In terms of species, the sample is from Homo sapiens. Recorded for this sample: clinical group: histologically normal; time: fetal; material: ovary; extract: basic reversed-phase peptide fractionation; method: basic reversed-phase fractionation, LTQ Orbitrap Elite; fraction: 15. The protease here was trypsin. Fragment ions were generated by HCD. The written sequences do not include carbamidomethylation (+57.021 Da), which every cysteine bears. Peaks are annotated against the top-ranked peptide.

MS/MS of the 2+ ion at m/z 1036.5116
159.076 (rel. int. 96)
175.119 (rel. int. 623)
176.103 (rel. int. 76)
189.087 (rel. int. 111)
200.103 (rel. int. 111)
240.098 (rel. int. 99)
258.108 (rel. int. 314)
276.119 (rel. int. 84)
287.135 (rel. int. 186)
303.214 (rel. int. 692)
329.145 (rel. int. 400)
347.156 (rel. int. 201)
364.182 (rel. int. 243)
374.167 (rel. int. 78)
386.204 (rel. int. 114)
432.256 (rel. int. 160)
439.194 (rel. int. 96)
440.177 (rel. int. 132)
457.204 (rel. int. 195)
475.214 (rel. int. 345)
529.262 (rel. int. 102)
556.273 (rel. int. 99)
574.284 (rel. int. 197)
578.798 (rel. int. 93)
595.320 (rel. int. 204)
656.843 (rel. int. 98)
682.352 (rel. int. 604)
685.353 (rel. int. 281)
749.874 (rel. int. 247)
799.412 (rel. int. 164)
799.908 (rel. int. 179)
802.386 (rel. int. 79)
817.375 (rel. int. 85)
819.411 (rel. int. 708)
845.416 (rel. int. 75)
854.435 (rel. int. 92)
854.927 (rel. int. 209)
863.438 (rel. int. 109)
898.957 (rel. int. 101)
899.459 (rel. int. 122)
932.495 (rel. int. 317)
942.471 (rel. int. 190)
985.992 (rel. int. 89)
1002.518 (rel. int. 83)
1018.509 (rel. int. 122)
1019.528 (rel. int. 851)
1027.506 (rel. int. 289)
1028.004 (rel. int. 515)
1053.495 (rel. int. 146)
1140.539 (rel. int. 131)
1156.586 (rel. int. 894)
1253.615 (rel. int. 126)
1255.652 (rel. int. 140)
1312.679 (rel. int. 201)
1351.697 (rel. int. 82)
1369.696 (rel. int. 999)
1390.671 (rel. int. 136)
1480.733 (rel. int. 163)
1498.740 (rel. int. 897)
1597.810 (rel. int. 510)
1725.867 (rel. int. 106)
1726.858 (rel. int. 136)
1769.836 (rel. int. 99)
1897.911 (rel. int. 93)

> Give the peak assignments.
y1 +R = 175.119, y2 +K = 303.214, y3 +E = 432.256, y4 +Y = 595.320, y5 +S = 682.352, y6 +H = 819.411, y7 +L = 932.495, y8 +S = 1019.528, y9 +H = 1156.586, y9++ = 578.798, y10 +V = 1255.652, y11 +G = 1312.679, y11++ = 656.843, y12 +G = 1369.696, y12++ = 685.353, y13 +E = 1498.740, y13++ = 749.874, y14 +V = 1597.810, y14++ = 799.412, y15 +Q = 1725.867, y15++ = 863.438, y16++ +A = 898.957, y17++ +S = 942.471, y18++ +S = 985.992, b2 +TS = 189.087, b3 +S = 276.119, b4 +A = 347.156, b5 +Q = 475.214, b6 +V = 574.284, b9 +EGG = 817.375, b11 +VH = 1053.495, b12 +S = 1140.539, b13 +L = 1253.615, b14 +H = 1390.671, b18 = 1897.911, y6-NH3 = 802.386, y12-H2O = 1351.697, y13-H2O = 1480.733, y15-H2O++ = 854.435, y15-NH3++ = 854.927, b3-H2O = 258.108, b4-H2O = 329.145, b5-H2O = 457.204, b6-H2O = 556.273, p-H2O++ = 1027.506, p-NH3++ = 1028.004, internal-SA = 159.076, internal-AQ = 200.103, internal-SAQ = 287.135, internal-SSAQ = 374.167, internal-SAQV = 386.204, y14++ isotope = 799.908, y16++ isotope = 899.459, y15 isotope = 1726.858

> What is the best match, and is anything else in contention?
TSSAQVEGGVHSLHSYEKR
Match confidence: confident, 99%